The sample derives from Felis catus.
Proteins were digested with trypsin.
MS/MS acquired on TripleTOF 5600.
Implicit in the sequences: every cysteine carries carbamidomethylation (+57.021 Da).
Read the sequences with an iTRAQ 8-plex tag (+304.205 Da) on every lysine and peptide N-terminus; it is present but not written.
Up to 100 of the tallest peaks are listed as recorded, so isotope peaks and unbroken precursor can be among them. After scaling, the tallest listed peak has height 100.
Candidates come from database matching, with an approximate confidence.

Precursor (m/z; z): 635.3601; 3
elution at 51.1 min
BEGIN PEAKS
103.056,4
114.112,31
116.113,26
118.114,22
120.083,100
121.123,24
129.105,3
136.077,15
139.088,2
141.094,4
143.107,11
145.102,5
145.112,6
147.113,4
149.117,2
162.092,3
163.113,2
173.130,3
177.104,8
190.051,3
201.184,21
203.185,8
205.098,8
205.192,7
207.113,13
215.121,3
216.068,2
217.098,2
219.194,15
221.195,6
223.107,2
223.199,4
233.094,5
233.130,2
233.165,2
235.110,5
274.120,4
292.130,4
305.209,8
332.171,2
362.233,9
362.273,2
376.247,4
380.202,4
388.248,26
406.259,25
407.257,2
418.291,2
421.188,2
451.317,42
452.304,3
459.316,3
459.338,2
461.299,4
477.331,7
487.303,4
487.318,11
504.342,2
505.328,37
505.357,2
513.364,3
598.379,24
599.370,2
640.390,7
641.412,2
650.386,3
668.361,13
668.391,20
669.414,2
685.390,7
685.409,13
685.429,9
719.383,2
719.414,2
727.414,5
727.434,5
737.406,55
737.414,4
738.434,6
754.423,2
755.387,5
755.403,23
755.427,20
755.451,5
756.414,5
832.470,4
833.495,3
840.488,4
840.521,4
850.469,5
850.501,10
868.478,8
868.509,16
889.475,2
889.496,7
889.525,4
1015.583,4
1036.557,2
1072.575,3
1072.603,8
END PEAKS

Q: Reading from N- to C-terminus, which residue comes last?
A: K, lysine.

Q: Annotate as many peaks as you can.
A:
- 451.317: y1 +K
- 598.379: y2 +F
- 685.409: y3 +S
- 832.470: y4 +F
- 889.496: y5 +G
- 1036.557: y6 +F
- 406.259: b1 +T
- 505.328: b2 +V
- 668.391: b3 +Y
- 755.427: b4 +S
- 868.509: b5 +I
- 1015.583: b6 +F
- 1072.603: b7 +G
- 487.318: b2-H2O
- 650.386: b3-H2O
- 737.414: b4-H2O
- 850.501: b5-H2O
- 477.331: a2
- 640.390: a3
- 274.120: int. GFS-H2O
- 292.130: int. GFS
- 136.077: imm. Y
- 114.112: reporter
- 116.113: reporter
- 118.114: reporter

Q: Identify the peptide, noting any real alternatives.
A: TVYSIFGFSFK
Conf.: very high, 99%

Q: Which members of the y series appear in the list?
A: y1, y2, y3, y4, y5 and y6.

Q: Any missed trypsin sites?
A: No site was missed.